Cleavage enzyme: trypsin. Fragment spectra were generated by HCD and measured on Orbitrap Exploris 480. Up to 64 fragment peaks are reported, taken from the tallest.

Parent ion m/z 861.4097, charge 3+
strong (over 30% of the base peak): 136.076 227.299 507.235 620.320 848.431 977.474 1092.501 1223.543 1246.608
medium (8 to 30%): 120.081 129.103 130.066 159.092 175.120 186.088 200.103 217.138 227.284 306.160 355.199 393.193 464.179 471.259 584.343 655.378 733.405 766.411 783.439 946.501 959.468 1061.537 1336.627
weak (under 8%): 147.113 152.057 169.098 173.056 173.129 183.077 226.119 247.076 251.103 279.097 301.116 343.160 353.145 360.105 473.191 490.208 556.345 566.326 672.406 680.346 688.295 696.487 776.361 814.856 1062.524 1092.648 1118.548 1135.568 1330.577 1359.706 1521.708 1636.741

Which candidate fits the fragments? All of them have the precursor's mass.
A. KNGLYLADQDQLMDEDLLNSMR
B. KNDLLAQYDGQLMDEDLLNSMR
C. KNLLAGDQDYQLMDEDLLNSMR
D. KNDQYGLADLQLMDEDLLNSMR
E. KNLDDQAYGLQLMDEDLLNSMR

Option B: KNDLLAQYDGQLMDEDLLNSMR. Matching b and y ions: 15 for A, 23 for B, 15 for C, 15 for D and 16 for E.

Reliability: 99%
Fragment ions:
136.08,Imm-Y
173.06,internal DG
175.12,y1
186.09,internal GQ
200.10,internal AQ
226.12,b2-NH3
247.08,internal MD
251.10,internal YD-CO
279.10,internal YD
301.12,internal DGQ
306.16,y2
343.16,internal NDL
360.11,internal DED
393.19,y3
464.18,internal QYDG
471.26,b4
473.19,internal DEDL
490.21,y4-NH3
507.24,y4
556.35,a5
566.33,b5-H2O
584.34,b5
620.32,y5
655.38,b6
680.35,b12++
733.41,y6
766.41,b7-NH3
783.44,b7
848.43,y7
946.50,b8
959.47,y8-H2O
977.47,y8
1061.54,b9
1092.50,y9
1118.55,b10
1223.54,y10
1246.61,b11
1336.63,y11
1359.71,b12
1521.71,y13
1636.74,y14